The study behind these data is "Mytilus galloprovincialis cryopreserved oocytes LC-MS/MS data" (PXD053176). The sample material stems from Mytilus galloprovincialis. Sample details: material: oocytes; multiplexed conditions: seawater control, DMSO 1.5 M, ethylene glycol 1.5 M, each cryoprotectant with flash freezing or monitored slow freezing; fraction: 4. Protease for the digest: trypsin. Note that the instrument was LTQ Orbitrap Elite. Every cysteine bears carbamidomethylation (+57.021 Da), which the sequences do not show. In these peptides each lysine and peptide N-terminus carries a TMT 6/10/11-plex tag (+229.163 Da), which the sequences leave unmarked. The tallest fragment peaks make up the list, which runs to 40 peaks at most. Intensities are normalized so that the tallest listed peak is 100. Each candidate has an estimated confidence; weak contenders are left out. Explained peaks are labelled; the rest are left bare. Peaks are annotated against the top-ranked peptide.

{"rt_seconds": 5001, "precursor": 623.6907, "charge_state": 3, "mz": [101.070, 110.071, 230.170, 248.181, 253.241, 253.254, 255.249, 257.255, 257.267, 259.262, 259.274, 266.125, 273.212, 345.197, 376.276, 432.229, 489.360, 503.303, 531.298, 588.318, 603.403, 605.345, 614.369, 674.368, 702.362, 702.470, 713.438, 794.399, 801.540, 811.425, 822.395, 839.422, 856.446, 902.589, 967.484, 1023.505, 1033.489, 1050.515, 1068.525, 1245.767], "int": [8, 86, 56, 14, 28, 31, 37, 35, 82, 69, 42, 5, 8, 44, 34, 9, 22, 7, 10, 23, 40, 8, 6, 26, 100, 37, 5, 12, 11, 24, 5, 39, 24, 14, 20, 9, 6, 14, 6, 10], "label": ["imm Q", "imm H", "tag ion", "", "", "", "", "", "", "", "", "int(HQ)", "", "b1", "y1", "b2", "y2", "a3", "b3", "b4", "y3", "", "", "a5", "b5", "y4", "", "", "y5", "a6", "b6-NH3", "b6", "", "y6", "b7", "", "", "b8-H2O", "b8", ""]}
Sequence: N(deam)SVGNHQTVVNLK [secure, 99%]
Chemical formula: C75[13C]8H139N21[15N]2O25
Error: -1.0 ppm
Explained intensity: 60%
Backbone bonds with an ion: 12 of 12
Precursor neutral mass: 1868.050 Da
Stretches of unproven order: none